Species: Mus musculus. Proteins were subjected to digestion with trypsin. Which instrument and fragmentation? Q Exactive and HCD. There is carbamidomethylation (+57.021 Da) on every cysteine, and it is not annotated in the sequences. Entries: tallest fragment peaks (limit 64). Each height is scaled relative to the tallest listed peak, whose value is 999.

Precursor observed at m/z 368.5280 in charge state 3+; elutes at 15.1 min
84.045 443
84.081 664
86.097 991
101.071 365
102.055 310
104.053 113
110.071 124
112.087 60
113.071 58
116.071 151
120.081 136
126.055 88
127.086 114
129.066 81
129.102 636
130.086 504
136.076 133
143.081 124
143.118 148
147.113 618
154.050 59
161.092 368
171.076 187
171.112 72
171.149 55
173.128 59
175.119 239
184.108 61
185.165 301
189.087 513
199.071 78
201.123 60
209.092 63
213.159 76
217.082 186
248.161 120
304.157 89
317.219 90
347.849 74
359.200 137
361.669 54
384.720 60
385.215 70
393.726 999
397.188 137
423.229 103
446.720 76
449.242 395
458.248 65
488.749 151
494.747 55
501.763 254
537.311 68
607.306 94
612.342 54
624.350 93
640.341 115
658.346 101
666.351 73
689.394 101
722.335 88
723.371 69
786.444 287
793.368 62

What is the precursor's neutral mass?
The value is 1102.562 Da, the product of (m/z − 1.00728) and 3.

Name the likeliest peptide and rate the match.
1. TSEPSREGLK (confident)

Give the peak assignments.
84.045 = imm E-H2O | 84.081 = imm K-NH3 | 86.097 = imm L/I | 102.055 = imm E | 112.087 = imm R-NH3 | 129.102 = y1-H2O | 130.086 = y1-NH3 | 143.118 = int(GL-CO) | 147.113 = y1 | 161.092 = a2 | 171.076 = b2-H2O | 171.112 = int(GL) | 189.087 = b2 | 199.071 = int(SE-H2O) | 217.082 = int(SE) | 317.219 = y3 | 384.720 = y7-H2O^2+ | 385.215 = y7-NH3^2+ | 393.726 = y7^2+ | 449.242 = y8-H2O^2+ | 458.248 = y8^2+ | 501.763 = y9^2+ | 640.341 = int(PSREGL) | 689.394 = y6 | 786.444 = y7